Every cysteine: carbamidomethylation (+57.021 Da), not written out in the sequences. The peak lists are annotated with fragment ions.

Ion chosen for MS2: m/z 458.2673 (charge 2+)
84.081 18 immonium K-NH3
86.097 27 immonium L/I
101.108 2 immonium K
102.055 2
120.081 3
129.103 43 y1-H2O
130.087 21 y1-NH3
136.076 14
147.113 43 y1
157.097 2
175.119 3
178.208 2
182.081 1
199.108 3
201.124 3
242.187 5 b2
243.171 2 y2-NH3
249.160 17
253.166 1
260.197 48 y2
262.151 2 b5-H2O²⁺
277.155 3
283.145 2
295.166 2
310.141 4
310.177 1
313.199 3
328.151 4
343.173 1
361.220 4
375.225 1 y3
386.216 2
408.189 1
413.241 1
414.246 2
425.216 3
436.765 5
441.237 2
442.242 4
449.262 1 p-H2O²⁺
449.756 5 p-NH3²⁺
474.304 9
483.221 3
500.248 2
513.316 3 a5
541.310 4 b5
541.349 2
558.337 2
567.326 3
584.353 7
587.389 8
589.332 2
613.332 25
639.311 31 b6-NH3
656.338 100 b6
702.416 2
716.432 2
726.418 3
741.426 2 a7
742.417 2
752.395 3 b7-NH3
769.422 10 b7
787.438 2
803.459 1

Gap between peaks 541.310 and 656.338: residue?
The match is asparagine (N) with deamidation: gap 115.028, residue mass 115.027.

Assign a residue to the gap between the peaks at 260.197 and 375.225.
Here the gap is 115.028, a match for asparagine (N) with deamidation with its residue mass of 115.027.

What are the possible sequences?
LKNNAN[Deamidated]LK
Reliability: 98%

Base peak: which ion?
m/z 656.338 is identified as b6, representing the first 6 residues (LKNNAN), charge 1+.

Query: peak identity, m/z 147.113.
mz=147.113; ion=y1; description=the last residue (K), charge 1+

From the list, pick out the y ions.
y1, y2 and y3.